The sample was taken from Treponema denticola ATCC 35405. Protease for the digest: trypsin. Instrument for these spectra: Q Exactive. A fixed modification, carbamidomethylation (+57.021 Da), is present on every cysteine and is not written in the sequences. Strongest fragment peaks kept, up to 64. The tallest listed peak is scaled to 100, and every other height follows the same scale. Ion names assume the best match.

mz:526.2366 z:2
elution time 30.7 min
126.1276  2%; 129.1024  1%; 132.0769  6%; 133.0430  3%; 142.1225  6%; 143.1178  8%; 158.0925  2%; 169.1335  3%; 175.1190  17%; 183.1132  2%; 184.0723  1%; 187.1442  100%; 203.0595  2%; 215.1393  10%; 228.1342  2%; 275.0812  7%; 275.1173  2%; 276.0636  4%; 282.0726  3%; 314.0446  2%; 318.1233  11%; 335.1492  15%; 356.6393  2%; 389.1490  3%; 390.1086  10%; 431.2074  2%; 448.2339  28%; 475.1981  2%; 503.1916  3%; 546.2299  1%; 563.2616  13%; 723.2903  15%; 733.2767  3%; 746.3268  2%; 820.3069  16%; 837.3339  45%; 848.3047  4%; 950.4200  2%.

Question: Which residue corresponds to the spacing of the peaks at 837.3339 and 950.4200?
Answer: Spacing 113.0861 -> leucine or isoleucine (L/I), residue mass 113.0841.

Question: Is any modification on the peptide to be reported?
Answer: Negative.

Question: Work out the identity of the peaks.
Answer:
| m/z | ion |
|---|---|
| 175.1190 | y1 +R |
| 335.1492 | y2 +C |
| 448.2339 | y3 +I |
| 563.2616 | y4 +D |
| 723.2903 | y5 +C |
| 837.3339 | y6 +N |
| 950.4200 | y7 +L |
| 215.1393 | b2 +TL |
| 158.0925 | y1-NH3 |
| 318.1233 | y2-NH3 |
| 431.2074 | y3-NH3 |
| 546.2299 | y4-NH3 |
| 820.3069 | y6-NH3 |
| 187.1442 | a2 |
| 228.1342 | int(LN) |
| 275.0812 | int(NC) |
| 276.0636 | int(CD) |
| 389.1490 | int(CDI) |
| 390.1086 | int(NCD) |
| 503.1916 | int(LNCD) |
| 133.0430 | imm. C(cam) |

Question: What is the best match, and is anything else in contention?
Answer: TLNCDICR
Match confidence: 0.99

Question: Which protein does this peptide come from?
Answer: Uncharacterized protein (TDE_1483, Q73MM5), residues 3 to 10.

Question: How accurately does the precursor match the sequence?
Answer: Against the calculated m/z of 526.2366, the error is 0.0 ppm.

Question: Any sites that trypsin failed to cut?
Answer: Zero.

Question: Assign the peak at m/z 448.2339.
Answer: The ion y3 accounts for m/z 448.2339: the last 3 residues (ICR), charge 1+.